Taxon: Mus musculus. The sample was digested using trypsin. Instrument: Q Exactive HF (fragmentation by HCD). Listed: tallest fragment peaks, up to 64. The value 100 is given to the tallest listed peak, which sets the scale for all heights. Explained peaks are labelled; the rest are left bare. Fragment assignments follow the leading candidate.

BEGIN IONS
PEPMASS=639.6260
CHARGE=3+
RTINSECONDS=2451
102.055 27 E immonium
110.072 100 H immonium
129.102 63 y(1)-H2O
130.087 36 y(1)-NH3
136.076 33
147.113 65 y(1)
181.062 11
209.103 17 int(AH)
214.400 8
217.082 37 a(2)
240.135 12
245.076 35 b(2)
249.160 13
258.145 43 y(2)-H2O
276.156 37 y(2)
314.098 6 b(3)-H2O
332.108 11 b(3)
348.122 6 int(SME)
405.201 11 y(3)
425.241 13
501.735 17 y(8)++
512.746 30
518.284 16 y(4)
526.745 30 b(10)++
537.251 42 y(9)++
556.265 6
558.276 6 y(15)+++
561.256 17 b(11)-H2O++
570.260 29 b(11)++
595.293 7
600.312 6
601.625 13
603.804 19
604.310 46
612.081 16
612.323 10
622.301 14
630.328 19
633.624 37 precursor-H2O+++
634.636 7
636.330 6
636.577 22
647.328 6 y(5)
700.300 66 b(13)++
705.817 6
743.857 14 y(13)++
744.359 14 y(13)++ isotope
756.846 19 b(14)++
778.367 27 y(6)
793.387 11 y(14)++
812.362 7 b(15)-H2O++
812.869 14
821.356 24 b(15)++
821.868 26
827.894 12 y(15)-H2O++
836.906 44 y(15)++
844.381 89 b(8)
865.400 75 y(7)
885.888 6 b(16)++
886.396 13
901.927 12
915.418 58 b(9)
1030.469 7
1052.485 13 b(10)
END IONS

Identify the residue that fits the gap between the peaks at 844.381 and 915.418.
Here the gap is 71.037, a match for alanine (A) with its residue mass of 71.037.

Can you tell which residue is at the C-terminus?
Lysine, i.e. K.

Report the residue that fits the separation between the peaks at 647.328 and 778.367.
gap=131.039; residue=methionine (M); residue mass=131.040

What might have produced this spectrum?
{"DESVARADAHSMELEEK": "very high"}